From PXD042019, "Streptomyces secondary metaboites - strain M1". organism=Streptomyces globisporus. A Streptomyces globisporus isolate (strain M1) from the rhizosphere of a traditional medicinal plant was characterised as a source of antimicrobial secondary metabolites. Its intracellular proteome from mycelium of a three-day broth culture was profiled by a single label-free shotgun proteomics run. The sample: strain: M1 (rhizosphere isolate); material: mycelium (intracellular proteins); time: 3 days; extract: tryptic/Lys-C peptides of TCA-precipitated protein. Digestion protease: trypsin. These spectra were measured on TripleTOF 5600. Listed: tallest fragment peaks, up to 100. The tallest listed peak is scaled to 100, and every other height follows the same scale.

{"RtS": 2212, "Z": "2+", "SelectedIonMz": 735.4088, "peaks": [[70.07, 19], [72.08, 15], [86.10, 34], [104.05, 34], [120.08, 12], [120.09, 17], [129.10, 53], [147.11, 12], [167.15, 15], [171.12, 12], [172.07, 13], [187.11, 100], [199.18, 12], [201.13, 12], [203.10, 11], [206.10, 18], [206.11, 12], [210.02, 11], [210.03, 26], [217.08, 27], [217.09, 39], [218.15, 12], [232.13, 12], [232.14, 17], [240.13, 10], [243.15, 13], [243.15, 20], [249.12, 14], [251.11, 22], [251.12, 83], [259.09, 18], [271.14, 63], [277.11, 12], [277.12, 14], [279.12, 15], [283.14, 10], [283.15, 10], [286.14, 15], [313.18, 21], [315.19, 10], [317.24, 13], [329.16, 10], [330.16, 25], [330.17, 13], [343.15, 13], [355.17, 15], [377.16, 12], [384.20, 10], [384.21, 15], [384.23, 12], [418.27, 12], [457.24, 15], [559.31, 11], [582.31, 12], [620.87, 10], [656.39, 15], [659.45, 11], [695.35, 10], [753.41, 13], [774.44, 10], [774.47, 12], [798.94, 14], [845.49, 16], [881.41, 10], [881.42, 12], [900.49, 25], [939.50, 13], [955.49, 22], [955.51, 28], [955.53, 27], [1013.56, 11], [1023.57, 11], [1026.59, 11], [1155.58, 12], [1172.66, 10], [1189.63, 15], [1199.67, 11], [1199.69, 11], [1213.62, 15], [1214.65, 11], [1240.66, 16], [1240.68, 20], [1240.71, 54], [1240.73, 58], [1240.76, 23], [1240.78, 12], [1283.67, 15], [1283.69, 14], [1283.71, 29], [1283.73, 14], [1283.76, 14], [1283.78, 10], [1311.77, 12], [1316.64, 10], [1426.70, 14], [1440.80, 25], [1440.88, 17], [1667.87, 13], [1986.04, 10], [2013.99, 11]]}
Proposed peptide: unassigned